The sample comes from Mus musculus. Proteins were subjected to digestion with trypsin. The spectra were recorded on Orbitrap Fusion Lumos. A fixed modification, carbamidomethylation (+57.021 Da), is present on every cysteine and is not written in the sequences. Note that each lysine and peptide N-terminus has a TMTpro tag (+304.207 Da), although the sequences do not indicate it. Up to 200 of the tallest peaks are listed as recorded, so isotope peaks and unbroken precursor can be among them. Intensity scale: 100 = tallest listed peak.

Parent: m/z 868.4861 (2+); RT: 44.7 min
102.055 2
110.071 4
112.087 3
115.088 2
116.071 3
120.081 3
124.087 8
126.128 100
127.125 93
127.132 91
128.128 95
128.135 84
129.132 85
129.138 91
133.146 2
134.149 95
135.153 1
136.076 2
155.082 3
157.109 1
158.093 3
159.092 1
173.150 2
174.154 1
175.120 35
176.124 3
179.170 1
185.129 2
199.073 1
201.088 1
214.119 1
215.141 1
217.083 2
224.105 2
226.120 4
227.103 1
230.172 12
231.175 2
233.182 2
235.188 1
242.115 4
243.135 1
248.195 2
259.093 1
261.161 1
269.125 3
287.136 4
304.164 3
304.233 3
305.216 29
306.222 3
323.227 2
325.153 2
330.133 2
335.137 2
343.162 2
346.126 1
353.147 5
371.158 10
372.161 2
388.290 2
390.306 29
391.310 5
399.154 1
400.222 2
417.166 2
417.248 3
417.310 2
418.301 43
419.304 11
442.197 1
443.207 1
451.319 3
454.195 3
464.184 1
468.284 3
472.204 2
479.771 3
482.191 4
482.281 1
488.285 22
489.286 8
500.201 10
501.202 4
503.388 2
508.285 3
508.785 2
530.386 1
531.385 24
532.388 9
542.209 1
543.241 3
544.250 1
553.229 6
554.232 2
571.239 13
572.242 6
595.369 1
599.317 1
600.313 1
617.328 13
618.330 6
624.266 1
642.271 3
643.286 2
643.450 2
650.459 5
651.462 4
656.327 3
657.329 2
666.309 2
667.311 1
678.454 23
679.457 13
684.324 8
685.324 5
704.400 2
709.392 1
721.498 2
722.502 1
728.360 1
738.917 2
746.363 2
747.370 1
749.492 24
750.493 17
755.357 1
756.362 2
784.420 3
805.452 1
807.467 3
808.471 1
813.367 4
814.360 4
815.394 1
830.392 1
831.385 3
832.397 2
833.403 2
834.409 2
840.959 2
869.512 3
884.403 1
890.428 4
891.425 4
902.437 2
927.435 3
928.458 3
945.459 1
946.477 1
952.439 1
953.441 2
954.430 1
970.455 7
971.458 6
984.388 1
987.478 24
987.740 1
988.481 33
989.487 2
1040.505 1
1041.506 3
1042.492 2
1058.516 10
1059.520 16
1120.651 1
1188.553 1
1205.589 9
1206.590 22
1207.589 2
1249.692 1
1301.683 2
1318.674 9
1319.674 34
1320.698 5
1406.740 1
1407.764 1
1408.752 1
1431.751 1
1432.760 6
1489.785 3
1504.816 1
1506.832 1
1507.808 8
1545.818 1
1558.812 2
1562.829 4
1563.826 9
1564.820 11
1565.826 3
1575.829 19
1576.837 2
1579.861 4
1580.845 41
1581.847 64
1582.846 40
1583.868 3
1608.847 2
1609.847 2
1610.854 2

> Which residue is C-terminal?
Arginine, symbol R.

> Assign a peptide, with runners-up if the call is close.
- ILFAPGSEEAIER [0.99]

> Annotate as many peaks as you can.
102.06 [immonium E]; 112.09 [immonium R-NH3]; 120.08 [immonium F]; 126.13 [reporter]; 127.13 [reporter]; 127.13 [reporter]; 128.13 [reporter]; 128.14 [reporter]; 129.13 [reporter]; 129.14 [reporter]; 133.15 [reporter]; 134.15 [reporter]; 135.15 [reporter]; 157.11 [y1-H2O]; 158.09 [y1-NH3]; 175.12 [y1]; 176.12 [y1 M+1]; 224.11 [internal-PGS-H2O]; 226.12 [internal-APG]; 242.12 [internal-PGS]; 287.14 [y2-NH3]; 304.16 [y2]; 305.22 [tag ion]; 306.22 [tag ion M+1]; 330.13 [internal-EEA]; 346.13 [internal-SEE]; 371.16 [internal-PGSE]; 372.16 [internal-PGSE M+1]; 390.31 [a1]; 391.31 [a1 M+1]; 400.22 [y3-NH3]; 417.17 [internal-SEEA]; 417.25 [y3]; 418.30 [b1]; 419.30 [b1 M+1]; 488.29 [y4]; 489.29 [y4 M+1]; 500.20 [internal-PGSEE]; 501.20 [internal-PGSEE M+1]; 503.39 [a2]; 531.39 [b2]; 532.39 [b2 M+1]; 571.24 [internal-PGSEEA]; 572.24 [internal-PGSEEA M+1]; 599.32 [y5-H2O]; 617.33 [y5]; 618.33 [y5 M+1]; 650.46 [a3]; 651.46 [a3 M+1]; 678.45 [b3]; 679.46 [b3 M+1]; 721.50 [a4]; 722.50 [a4 M+1]; 728.36 [y6-H2O]; 749.49 [b4]; 750.49 [b4 M+1]; 815.39 [y7-H2O]; 833.40 [y7]; 834.41 [y7 M+1]; 890.43 [y8]; 891.43 [y8 M+1]; 970.46 [y9-NH3]; 971.46 [y9-NH3 M+1]; 987.48 [y9]; 1040.51 [y10-H2O]; 1058.52 [y10]; 1188.55 [y11-NH3]; 1205.59 [y11]; 1318.67 [y12]

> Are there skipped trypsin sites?
None were missed.